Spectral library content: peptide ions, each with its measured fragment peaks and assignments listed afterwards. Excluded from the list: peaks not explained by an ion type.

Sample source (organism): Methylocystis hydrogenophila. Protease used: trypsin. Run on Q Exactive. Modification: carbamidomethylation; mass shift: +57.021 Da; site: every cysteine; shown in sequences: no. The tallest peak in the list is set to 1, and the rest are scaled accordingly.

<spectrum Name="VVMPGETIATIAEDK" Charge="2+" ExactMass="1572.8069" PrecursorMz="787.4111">
<mz>127.0867 129.1023 130.0862 147.1127 155.0815 171.1492 187.0713 199.1442 201.1056 229.1000 262.1398 284.1239 330.1853 373.1720 385.1715 391.1843 415.1646 462.2197 498.2587 569.2945 575.3027 613.8162 622.8220 676.3512 679.3383 688.3423 747.3878 860.4722 961.5226 1090.5619 1129.5790 1147.5854 1226.6194 1244.6371 1375.6775</mz>
<intensity>0.025 0.046 0.028 0.068 0.097 0.540 0.041 1.000 0.032 0.027 0.107 0.211 0.047 0.031 0.117 0.034 0.047 0.144 0.075 0.065 0.084 0.109 0.898 0.159 0.027 0.340 0.370 0.145 0.218 0.089 0.035 0.265 0.036 0.882 0.130</intensity>
<label>"int. PG-CO" "y1-H2O" "y1-NH3" "y1" "int. PG" "a2" "int. GE" "b2" "int. MP-CO" "int. MP" "y2" "int. PGE" "b3" "y3-H2O" "int. PGET" "y3" "int. MPGE" "y4" "int. PGETI" "int. PGETIA" "y5" "y12-H2O++" "y12++" "y6" "y13-H2O++" "y13++" "y7" "y8" "y9" "y10" "y11-H2O" "y11" "y12-H2O" "y12" "y13"</label>
</spectrum>
Posterior probability: 0.99

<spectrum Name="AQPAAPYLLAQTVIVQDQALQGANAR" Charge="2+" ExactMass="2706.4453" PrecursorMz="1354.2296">
<mz>200.1030 240.1342 246.1562 261.1231 351.1667 360.1996 368.1929 374.2079 422.2040 439.2294 445.2447 487.2921 488.2544 500.2474 558.3307 613.3351 616.3177 686.3907 729.4015 800.4441 812.4283 925.5148 928.4938 996.5547 1043.5245 1124.6108 1125.6228 1126.6095 1135.1167 1154.5598 1171.5826 1225.6558 1246.1809 1254.6892 1270.6500 1383.7367 1482.8033 1583.8556 1694.8875 1711.9115 1782.9471 1896.0364 2009.1251 2269.2251 2340.2532</mz>
<intensity>0.301 0.719 0.216 0.087 0.126 0.119 0.149 0.277 0.081 0.453 0.087 0.164 0.343 0.117 0.255 0.269 0.274 0.214 0.186 0.137 0.226 0.408 0.378 0.158 0.264 0.097 0.120 0.109 0.136 0.076 0.653 0.080 0.091 0.345 0.788 0.811 0.410 0.574 0.118 0.550 0.824 0.477 0.187 1.000 0.107</intensity>
<label>"b2" "int. PAA" "y2" "int. PY" "b4-NH3" "y3" "b4" "int. PYL" "b5-NH3" "b5" "int. APYL" "int. PYLL" "y5" "int. PAAPY" "int. PYLLA" "int. PAAPYL" "y6" "int. PYLLAQ" "y7" "y8" "b8" "b9" "y9" "b10" "y10" "b11" "b11 isotope" "y21-NH3++" "y21++" "y11-NH3" "y11" "b12" "y24-NH3++" "y24++" "y12" "y13" "y14" "y15" "y16-NH3" "y16" "y17" "y18" "y19" "y21" "y22"</label>
</spectrum>
Posterior probability: 0.99

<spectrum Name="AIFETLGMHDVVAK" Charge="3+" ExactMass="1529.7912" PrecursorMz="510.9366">
<mz>110.0715 120.0810 129.1024 130.0865 147.1128 157.1336 171.1122 185.1285 187.1442 200.1392 213.0869 215.1394 218.1499 231.0957 249.1234 277.1182 317.2185 334.6899 360.1556 378.1659 416.2860 428.7202 441.1549 485.2636 526.7793 531.3156 535.7872 591.3019 600.3107 664.8358 668.3731 673.8415 799.4108 856.4334 969.5182 1070.5673</mz>
<intensity>0.028 0.527 0.122 0.080 0.136 1.000 0.027 0.205 0.136 0.032 0.034 0.035 0.164 0.027 0.296 0.282 0.046 0.028 0.101 0.138 0.054 0.124 0.029 0.097 0.035 0.053 0.249 0.113 0.114 0.067 0.118 0.193 0.062 0.353 0.109 0.150</intensity>
<label>"H immonium" "F immonium" "y1-H2O" "y1-NH3" "y1" "a2" "int. LG" "b2" "int. TL-CO" "y2-H2O" "int. ET-H2O" "int. TL" "y2" "int. ET" "int. FE-CO" "int. FE" "y3" "y6++" "int. FET-H2O" "int. FET" "y4" "y8++" "int. GMHD" "y9++" "y10-H2O++" "y5" "y10++" "y11-H2O++" "y11++" "y12-H2O++" "y6" "y12++" "y7" "y8" "y9" "y10"</label>
</spectrum>
Posterior probability: 0.99

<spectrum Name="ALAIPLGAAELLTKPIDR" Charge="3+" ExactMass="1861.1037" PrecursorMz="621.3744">
<mz>157.1335 175.1189 183.1492 185.1284 201.1227 211.1442 229.1188 243.1343 256.1654 268.1652 329.1451 339.2035 341.2560 369.2497 410.2422 478.2997 500.2841 539.2844 613.8594 628.3811 642.3702 698.9108 729.4266 738.4305 738.9323 747.4376 803.9805 804.4851 839.5048 842.5093 955.5897 1084.6390 1155.6675 1283.7346</mz>
<intensity>0.463 0.193 0.250 0.638 0.021 0.191 0.017 0.019 0.835 0.094 0.023 0.120 0.105 0.041 0.086 0.019 0.217 0.076 0.019 0.083 0.230 0.143 0.225 0.019 0.023 1.000 0.022 0.035 0.021 0.216 0.155 0.143 0.109 0.168</intensity>
<label>"a2" "y1" "int. IP-CO" "b2" "int. ID-CO" "int. IP" "int. ID" "int. EL" "b3" "int. PLG" "int. GAAE" "int. PLGA" "a4" "b4" "int. PLGAA" "y8++" "y4" "int. PLGAAE" "y11++" "y5" "y12++" "y13++" "y6" "y14-H2O++" "y14-H2O++ isotope" "y14++" "y15++" "y15++ isotope" "y16++" "y7" "y8" "y9" "y10" "y12"</label>
</spectrum>
Posterior probability: 0.99

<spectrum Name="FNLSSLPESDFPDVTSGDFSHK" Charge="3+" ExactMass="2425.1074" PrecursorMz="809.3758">
<mz>213.0870 227.1026 234.1239 245.0924 262.1186 284.1719 314.1331 375.2025 429.1614 518.2726 576.2303 595.2781 644.3423 645.3302 662.3542 690.3212 777.3513 873.8843 874.3855 878.3997 882.8895 939.4309 977.4686 1092.4945 1171.5449 1189.5486 1336.6189 1451.6437 1538.6754 1764.7739</mz>
<intensity>0.168 0.210 0.128 0.156 0.834 0.086 0.102 0.193 0.427 0.136 0.266 0.224 0.100 0.078 0.091 0.159 0.257 0.093 0.109 0.452 0.754 0.105 0.191 0.140 0.085 1.000 0.172 0.091 0.134 0.148</intensity>
<label>"int. PD" "int. PE" "a2" "b2-NH3" "b2" "y2" "int. PES" "b3" "int. PESD" "y4" "int. PESDF" "y11++" "b6-H2O" "b6-NH3" "b6" "y6" "y7" "y16-H2O++" "y16-H2O++ isotope" "y8" "y16++" "y17++" "y9" "y10" "y11-H2O" "y11" "y12" "y13" "y14" "y16"</label>
</spectrum>
Posterior probability: 0.99

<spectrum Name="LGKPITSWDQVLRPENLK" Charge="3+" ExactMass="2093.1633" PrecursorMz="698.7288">
<mz>147.1128 159.0921 171.1132 183.1495 186.1238 211.1444 299.2070 312.1920 374.2402 396.2625 399.2258 548.8300 599.3301 599.6633 600.3336 642.0309 642.3640 700.3352 742.8960 756.4401 784.9138 793.4205 849.9620 869.5286 889.4924 889.9789 890.4789 898.4893 918.0003 968.5926 1096.6531 1211.6798 1397.7694 1484.7993 1585.8363</mz>
<intensity>0.069 0.070 0.069 0.165 0.521 0.117 0.092 0.054 0.038 0.038 0.036 0.069 0.052 0.093 0.134 0.047 0.090 0.049 0.104 0.073 0.035 0.302 0.087 0.070 0.065 0.059 0.072 1.000 0.033 0.042 0.062 0.074 0.050 0.058 0.080</intensity>
<label>"y1" "W immonium" "b2" "int. PI-CO" "int. GK" "int. PI" "b3" "int. PIT" "y3" "b4" "int. PITS" "y9++" "y15+++" "y15+++ isotope" "y5" "y16+++" "y16+++ isotope" "int. PITSWD" "y12++" "y6" "y13-NH3++" "y13++" "y14++" "y7" "y15-H2O++" "y15-NH3++" "y15-NH3++ isotope" "y15++" "b16++" "y8" "y9" "y10" "y11" "y12" "y13"</label>
</spectrum>
Posterior probability: 0.99